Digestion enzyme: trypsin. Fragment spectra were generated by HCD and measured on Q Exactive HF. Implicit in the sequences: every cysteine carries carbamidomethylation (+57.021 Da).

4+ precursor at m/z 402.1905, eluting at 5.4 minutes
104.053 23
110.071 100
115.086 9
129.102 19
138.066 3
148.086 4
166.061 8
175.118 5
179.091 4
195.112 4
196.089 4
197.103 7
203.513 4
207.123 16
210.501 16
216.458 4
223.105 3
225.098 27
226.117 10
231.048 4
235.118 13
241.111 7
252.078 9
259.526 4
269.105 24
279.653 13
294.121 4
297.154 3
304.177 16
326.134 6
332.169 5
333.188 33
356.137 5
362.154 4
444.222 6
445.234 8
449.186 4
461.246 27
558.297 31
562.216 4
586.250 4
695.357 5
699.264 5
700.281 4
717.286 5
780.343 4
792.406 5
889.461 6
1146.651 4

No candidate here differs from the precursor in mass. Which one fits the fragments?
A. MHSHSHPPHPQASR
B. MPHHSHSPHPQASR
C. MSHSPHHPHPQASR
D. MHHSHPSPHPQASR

A
b and y ions with a match: 12 for A, 7 for B, 8 for C and 8 for D.

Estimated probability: 99%
Peak annotations: immonium H at 110.071 | y3 at 333.188 | y5 at 558.297 | y4 at 461.246 | int(HS) at 225.098 | b2 at 269.105 | immonium M at 104.053 | int(HP-CO) at 207.123 | y5²⁺ at 279.653 | int(HP) at 235.118 | int(PQ) at 226.117 | y8²⁺ at 445.234 | int(HS-CO) at 197.103 | a2 at 241.111 | y8 at 889.461 | y4-NH3 at 444.222 | b6 at 717.286 | int(HPP) at 332.169 | y7 at 792.406 | b3 at 356.137 | y1 at 175.118 | y6 at 695.357 | b5-H2O at 562.216 | int(HSHS) at 449.186 | int(HSH) at 362.154 | int(PP) at 195.112 | int(PQA) at 297.154